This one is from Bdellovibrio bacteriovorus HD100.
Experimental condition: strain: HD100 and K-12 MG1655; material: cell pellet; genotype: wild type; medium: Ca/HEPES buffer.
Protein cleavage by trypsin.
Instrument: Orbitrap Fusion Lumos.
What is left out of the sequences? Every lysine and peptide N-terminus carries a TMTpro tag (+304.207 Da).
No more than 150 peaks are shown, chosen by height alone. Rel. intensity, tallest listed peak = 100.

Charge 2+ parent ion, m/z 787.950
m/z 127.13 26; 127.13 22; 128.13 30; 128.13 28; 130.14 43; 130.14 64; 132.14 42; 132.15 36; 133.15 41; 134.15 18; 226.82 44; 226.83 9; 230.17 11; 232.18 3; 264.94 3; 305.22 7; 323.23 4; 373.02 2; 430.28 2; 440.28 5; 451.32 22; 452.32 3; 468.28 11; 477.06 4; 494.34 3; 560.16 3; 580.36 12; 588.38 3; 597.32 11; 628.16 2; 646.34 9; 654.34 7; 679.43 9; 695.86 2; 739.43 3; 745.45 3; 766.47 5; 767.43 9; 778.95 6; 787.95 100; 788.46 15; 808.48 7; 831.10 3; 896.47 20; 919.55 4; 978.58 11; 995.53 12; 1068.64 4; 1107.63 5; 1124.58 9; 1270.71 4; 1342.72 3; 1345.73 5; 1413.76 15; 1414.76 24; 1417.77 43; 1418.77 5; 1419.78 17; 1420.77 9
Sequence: YEGLEVEK (near certain)
Theoretical neutral mass: 1573.8849 Da | Matched intensity: 70% | Bonds covered: 7 of 7 | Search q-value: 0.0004 | Protein match: Trigger factor (tig, Q6MH01) | Location: 120-127
What each peak is:
| m/z | ion |
|---|---|
| 787.95 | p++ |
| 130.14 | reporter ion |
| 130.14 | reporter ion |
| 132.14 | reporter ion |
| 133.15 | reporter ion |
| 132.15 | reporter ion |
| 128.13 | reporter ion |
| 128.13 | reporter ion |
| 127.13 | reporter ion |
| 451.32 | y1+ |
| 127.13 | reporter ion |
| 896.47 | b5+ |
| 134.15 | reporter ion |
| 580.36 | y2+ |
| 995.53 | b6+ |
| 978.58 | y6+ |
| 468.28 | b1+ |
| 597.32 | b2+ |
| 679.43 | y3+ |
| 1124.58 | b7+ |
| 767.43 | b4+ |
| 808.48 | y4+ |
| 305.22 | whole tag |
| 654.34 | b3+ |
| 778.95 | p-H2O++ |
| 1107.63 | y7+ |
| 440.28 | a1+ |
| 739.43 | a4+ |
| 452.32 | y1+ iso1 |